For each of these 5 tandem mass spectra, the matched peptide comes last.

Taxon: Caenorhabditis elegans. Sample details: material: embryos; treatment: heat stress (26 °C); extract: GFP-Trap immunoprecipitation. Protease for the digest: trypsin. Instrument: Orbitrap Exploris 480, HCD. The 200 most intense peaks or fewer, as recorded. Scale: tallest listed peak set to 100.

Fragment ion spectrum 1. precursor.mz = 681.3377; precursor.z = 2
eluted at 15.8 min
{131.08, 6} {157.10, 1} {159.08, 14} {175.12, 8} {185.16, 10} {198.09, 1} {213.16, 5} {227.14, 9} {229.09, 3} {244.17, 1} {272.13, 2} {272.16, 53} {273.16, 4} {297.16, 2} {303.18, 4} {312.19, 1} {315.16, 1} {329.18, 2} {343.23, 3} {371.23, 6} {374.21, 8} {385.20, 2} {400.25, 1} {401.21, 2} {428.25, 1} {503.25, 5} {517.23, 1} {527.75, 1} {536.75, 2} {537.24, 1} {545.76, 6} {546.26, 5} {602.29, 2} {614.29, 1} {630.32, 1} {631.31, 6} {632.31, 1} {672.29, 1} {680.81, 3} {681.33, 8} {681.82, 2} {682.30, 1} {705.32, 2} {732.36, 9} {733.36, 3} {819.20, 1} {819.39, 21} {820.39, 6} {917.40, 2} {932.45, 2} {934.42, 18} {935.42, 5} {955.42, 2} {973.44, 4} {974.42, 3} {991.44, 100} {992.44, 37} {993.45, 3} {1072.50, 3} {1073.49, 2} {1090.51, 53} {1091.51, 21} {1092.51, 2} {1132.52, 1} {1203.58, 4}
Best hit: SAIVGDSTQEAQR
Confidence: secure
Alternatives: nothing close
Theoretical neutral mass: 1360.6583 Da; Precursor mass error: +1.9 ppm; Intensity explained: 92%; Stretches of unproven order: S1-A2
Fragment ions:
y9	991.44
b3	272.16
y10	1090.51
y9 isotope	992.44
y7	819.39
y10 isotope	1091.51
y8	934.42
b2	159.08
int. IV-CO	185.16
y6	732.36
precursor 2+	681.33
y1	175.12
y3	374.21
b4	371.23
y5	631.31
y7 isotope	820.39
a2	131.08
y10 2+	545.76
int. IV	213.16
y8 isotope	935.42
y4	503.25
y10 2+ isotope	546.26
y2	303.18
y11	1203.58
y9-H2O	973.44
b3 isotope	273.16
y9 2nd isotope	993.45
a4	343.23
y9-NH3	974.42
y10-H2O	1072.50
y6 isotope	733.36
int. VGD	272.13
y10 2nd isotope	1092.51
y10-H2O 2+	536.75
y8-NH3	917.40
int. IVGD	385.20
a5	400.25
y5-NH3	614.29
a3	244.17
int. VG	157.10
y10-NH3 2+	537.24
b5	428.25
y5 isotope	632.31

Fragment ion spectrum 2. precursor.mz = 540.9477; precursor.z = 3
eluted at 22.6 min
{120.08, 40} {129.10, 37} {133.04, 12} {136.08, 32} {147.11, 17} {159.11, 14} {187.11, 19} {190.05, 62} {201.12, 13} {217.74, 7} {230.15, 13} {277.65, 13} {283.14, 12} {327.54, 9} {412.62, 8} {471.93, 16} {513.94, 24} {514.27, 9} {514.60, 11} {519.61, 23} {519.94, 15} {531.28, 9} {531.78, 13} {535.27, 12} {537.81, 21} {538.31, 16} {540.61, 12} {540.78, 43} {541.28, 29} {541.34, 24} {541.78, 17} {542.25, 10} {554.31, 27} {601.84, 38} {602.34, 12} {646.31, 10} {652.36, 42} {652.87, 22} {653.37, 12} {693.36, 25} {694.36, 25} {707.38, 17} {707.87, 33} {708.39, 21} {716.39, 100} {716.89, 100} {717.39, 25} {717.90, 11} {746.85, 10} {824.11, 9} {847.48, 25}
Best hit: [Acetyl]-M[Oxidation]QTQARPPVPQGPR
Confidence: probable
Alternatives: nothing close
Theoretical neutral mass: 1619.8202 Da; Precursor mass error: +0.7 ppm; Intensity explained: 52%; Stretches of unproven order: A5-R6, P7-V9, P10-R14
Fragment ions:
y13 2+	716.39
y13 2+ isotope	716.89
b1	190.05
y12 2+	652.36
y11 2+	601.84
y13-NH3 2+	707.87
y5	554.31
y13 2+ 2nd isotope	717.39
y8	847.48
precursor-CH4SO 3+	519.61
y12 2+ isotope	652.87
y10 2+	537.81
y13-H2O 2+	707.38
precursor-CH4SO 3+ isotope	519.94
y5 2+	277.65
precursor-NH3 3+	535.27
y12 2+ 2nd isotope	653.37
y11 2+ isotope	602.34
y13 2+ 3rd isotope	717.90

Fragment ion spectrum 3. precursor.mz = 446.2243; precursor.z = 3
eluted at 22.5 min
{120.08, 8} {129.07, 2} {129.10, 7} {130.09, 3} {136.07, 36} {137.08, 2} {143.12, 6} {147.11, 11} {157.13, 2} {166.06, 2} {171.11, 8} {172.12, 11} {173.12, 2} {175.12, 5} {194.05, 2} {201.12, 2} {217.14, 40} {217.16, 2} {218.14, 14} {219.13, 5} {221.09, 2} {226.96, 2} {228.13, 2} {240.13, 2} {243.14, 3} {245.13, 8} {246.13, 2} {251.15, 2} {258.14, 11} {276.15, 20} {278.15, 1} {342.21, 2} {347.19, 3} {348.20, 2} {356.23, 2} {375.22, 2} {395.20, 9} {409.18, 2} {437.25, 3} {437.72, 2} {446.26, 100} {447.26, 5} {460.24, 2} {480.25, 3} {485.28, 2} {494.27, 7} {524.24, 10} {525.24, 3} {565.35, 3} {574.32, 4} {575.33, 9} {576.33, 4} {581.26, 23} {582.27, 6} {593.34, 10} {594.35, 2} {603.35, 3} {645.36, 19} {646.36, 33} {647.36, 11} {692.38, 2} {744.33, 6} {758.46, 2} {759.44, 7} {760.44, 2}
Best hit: IHSVGVYGEGYR
Confidence: secure
Alternatives: nothing close
Theoretical neutral mass: 1335.6571 Da; Precursor mass error: -4.5 ppm; Intensity explained: 28%; Stretches of unproven order: I1-H2, S3-V4, G10-Y11
Fragment ions:
immonium Y	136.07
y5	581.26
y4	524.24
b6	593.34
b6-H2O	575.33
y3	395.20
b5	494.27
y6	744.33
y5 isotope	582.27
y1	175.12
b4 2+	219.13
b6-H2O isotope	576.33
a6	565.35
y4 isotope	525.24
b4	437.25
b2	251.15
b6 isotope	594.35
immonium Y isotope	137.08

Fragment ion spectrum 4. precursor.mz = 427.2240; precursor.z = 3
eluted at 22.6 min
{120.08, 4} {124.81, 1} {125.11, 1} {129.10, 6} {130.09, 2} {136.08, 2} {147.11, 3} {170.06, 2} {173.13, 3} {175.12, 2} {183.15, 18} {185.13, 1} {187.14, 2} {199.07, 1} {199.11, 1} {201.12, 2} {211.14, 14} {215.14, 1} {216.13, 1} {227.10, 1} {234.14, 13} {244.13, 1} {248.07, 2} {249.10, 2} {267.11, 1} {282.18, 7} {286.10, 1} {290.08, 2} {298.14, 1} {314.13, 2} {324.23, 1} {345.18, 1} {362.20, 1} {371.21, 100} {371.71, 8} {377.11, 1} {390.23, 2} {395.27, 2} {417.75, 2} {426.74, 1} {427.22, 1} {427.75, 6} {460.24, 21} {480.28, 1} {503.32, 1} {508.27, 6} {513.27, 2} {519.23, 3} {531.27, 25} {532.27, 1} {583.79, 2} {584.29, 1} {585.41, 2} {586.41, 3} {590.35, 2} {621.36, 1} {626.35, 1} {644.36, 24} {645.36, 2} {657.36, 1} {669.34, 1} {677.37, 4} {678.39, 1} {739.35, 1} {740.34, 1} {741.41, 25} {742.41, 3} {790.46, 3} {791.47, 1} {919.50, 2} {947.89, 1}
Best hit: LSC[Carbamidomethyl]ELSSLKDK
Confidence: secure
Alternatives: nothing close
Theoretical neutral mass: 1278.6490 Da; Precursor mass error: +1.0 ppm; Intensity explained: 17%; Stretches of unproven order: K9-D10
Fragment ions:
y9-H2O 2+	531.27
y1-H2O	129.10
y6	677.37
y7	790.46
y1	147.11
a2	173.13
y8	919.50
y1-NH3	130.09
y10 2+	583.79
b2	201.12
y5	590.35
y3	390.23
y2-H2O	244.13
y7 isotope	791.47
y10 2+ isotope	584.29
precursor 3+	427.22
y4	503.32

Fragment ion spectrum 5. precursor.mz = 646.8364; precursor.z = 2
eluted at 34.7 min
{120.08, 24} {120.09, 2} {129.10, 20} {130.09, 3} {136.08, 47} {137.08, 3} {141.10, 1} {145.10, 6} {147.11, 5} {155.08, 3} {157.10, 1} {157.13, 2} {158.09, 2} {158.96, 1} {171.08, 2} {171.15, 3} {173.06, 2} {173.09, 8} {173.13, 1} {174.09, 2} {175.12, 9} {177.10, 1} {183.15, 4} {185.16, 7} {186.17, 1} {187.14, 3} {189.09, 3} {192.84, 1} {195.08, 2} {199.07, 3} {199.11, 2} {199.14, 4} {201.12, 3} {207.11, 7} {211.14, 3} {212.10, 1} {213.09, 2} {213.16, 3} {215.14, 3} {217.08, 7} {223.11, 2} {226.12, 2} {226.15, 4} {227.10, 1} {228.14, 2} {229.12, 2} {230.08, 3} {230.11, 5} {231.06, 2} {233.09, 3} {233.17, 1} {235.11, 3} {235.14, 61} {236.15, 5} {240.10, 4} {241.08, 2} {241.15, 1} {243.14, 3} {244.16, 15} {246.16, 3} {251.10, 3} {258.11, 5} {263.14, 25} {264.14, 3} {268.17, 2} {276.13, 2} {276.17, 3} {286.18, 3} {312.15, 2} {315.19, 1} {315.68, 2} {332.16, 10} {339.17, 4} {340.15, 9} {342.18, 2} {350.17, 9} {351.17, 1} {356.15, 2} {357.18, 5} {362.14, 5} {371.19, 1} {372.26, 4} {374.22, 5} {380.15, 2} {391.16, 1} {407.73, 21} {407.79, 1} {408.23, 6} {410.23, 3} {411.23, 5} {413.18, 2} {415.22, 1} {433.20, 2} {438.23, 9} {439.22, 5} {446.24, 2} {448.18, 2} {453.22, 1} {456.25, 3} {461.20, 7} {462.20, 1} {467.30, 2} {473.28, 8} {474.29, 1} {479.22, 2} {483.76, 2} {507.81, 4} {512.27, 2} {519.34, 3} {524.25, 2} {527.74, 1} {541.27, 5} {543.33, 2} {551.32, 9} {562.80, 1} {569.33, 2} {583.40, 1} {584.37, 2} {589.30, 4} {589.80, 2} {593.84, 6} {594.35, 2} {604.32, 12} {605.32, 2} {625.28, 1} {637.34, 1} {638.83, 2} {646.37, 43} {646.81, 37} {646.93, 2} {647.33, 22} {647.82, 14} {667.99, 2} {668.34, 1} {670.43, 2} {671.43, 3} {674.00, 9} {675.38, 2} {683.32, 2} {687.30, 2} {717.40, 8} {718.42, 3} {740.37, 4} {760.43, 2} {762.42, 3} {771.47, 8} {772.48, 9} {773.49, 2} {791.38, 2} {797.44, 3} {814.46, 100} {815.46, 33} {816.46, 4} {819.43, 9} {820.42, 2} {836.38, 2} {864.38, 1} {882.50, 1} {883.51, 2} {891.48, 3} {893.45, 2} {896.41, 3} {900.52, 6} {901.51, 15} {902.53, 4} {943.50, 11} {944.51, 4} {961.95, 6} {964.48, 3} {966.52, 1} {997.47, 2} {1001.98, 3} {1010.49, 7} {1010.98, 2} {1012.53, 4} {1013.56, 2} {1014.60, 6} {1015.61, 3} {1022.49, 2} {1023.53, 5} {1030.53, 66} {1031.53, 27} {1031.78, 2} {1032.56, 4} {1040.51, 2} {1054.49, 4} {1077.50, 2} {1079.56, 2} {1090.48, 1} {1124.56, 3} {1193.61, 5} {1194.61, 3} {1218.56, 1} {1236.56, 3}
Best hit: VYSEPLMVQAR
Confidence: secure
Alternatives: nothing close
Theoretical neutral mass: 1291.6595 Da; Precursor mass error: -0.9 ppm; Intensity explained: 48%; Stretches of unproven order: none
Fragment ions:
y7	814.46
y9	1030.53
a2	235.14
immonium Y	136.08
y7 isotope	815.46
y9 isotope	1031.53
b2	263.14
y7 2+	407.73
y5	604.32
y8	943.50
b3-H2O	332.16
b3	350.17
y1	175.12
y6	717.40
y4	473.28
int. SE	217.08
b4-H2O	461.20
y7 2+ isotope	408.23
y10	1193.61
a2 isotope	236.15
y3	374.22
y3-NH3	357.18
int. PL-CO	183.15
y8 isotope	944.51
y7 2nd isotope	816.46
y9-H2O	1012.53
immonium Y isotope	137.08
y2	246.16
int. SE-H2O	199.07
int. PL	211.14
int. YS	251.10
int. SE-CO	189.09
y7-NH3	797.44
y10 isotope	1194.61
int. YS-H2O	233.09
b2 isotope	264.14
y4-NH3	456.25
y5 isotope	605.32
b4	479.22
int. YS-CO	223.11
y1-NH3	158.09
int. PLM	342.18
int. VQ	228.14
int. EP-CO	199.11
int. EP	227.10
b4-H2O isotope	462.20
b3 isotope	351.17
y4 isotope	474.29